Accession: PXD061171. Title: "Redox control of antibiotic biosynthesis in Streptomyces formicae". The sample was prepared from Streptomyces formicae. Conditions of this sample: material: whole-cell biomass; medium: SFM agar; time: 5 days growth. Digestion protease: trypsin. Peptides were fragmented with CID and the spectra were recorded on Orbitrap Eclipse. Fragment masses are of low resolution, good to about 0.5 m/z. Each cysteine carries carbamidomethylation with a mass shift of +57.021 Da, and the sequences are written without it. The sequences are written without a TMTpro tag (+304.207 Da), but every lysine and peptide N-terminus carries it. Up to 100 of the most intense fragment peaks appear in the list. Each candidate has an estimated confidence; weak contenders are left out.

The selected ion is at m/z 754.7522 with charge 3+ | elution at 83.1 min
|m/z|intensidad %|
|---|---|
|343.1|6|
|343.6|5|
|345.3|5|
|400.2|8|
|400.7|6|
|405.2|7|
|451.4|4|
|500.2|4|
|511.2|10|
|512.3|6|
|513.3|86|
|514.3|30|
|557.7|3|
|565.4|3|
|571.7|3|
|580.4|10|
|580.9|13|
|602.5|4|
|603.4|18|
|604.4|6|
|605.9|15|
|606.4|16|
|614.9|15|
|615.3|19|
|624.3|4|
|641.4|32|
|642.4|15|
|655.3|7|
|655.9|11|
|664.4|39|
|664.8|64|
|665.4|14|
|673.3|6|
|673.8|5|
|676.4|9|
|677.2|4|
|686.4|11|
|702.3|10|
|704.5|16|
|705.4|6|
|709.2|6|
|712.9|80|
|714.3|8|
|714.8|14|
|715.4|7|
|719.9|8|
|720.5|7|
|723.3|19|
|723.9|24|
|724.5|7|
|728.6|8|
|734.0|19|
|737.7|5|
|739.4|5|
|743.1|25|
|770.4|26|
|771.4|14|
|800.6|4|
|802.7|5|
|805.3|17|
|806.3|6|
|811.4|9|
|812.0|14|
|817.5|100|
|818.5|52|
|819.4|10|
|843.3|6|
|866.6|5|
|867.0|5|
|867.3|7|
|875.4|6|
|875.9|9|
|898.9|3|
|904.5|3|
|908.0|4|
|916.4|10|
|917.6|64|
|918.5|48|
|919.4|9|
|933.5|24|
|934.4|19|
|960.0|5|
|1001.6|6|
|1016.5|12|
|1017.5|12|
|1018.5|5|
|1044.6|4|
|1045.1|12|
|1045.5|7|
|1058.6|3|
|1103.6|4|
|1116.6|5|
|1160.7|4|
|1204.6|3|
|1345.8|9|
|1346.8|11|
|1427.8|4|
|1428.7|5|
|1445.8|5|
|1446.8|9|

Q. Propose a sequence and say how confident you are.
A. NAITLPSGTSVFEQPAGLR (99%)

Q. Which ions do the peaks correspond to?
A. 345.3 [y3+ +GLR], 513.3 [y5+ +PA], 641.4 [y6+ +Q], 770.4 [y7+ +E], 917.6 [y8+ +F], 1016.5 [y9+ +V], 1103.6 [y10+ +S], 1204.6 [y11+ +T], 1445.8 [y14+ +PSG], 723.9 [y14++], 603.4 [b3+ +NAI], 704.5 [b4+ +T], 817.5 [b5+ +L], 1001.6 [b7+ +PS], 1058.6 [b8+ +G], 580.4 [b9++ +T], 1345.8 [b11+ +SV], 811.4 [b13++ +FE], 875.9 [b14++ +Q], 1045.1 [b18++], 1427.8 [y14-H2O+], 1428.7 [y14-NH3+], 686.4 [b4-H2O+], 800.6 [b5-NH3+], 614.9 [b10-H2O++], 664.4 [b11-H2O++], 514.3 [y5+ iso1], 604.4 [b3+ iso1], 642.4 [y6+ iso1], 705.4 [b4+ iso1], 771.4 [y7+ iso1], 818.5 [b5+ iso1], 918.5 [y8+ iso1]

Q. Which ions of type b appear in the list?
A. b3, b4, b5, b7, b8, b9, b11, b13, b14 and b18.

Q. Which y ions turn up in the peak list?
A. y3, y5, y6, y7, y8, y9, y10, y11 and y14.

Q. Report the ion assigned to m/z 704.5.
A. Ion: b4+. m/z: 704.5. Corresponds to the first 4 residues (NAIT), charge 1+.